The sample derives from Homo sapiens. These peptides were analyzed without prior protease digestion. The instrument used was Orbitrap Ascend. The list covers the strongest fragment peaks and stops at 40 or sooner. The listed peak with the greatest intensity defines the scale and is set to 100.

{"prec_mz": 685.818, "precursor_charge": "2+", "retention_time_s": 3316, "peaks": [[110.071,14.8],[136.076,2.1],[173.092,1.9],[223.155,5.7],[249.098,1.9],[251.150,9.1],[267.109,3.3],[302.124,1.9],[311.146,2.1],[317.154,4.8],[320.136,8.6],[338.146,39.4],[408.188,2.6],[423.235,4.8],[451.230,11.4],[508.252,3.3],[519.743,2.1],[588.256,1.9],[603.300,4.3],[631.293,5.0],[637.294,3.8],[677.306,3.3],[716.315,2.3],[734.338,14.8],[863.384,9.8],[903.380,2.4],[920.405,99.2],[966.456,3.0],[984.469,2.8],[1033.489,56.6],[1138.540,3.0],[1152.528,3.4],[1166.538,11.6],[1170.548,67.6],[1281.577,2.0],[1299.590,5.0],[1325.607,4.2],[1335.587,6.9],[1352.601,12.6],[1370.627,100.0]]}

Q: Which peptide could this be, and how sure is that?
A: AEHLGEMNRQW
Confidence: 99%

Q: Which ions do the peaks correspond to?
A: 110.07: imm(H), 173.09: a2, 223.16: internal HL-CO, 249.10: internal EH-H2O, 251.15: internal HL, 267.11: internal EH, 320.14: b3-H2O, 338.15: b3, 423.24: a4, 451.23: b4, 508.25: b5, 519.74: b9²⁺, 603.30: y4, 637.29: b6, 677.31: precursor-NH3²⁺, 734.34: y5, 863.38: y6, 903.38: y7-NH3, 920.41: y7, 1033.49: y8, 1138.54: a10, 1152.53: y9-H2O, 1166.54: b10, 1170.55: y9, 1281.58: y10-H2O, 1299.59: y10, 1370.63: precursor

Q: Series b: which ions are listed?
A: b3, b4, b5, b6, b9 and b10.

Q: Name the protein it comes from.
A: Nesprin-2 (SYNE2, Q8WXH0), residues 5141 to 5151.

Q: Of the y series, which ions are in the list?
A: y4, y5, y6, y7, y8, y9 and y10.

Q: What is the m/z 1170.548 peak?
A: Assignment for m/z 1170.548: y9, i.e. the last 9 residues (HLGEMNRQW), charge 1+.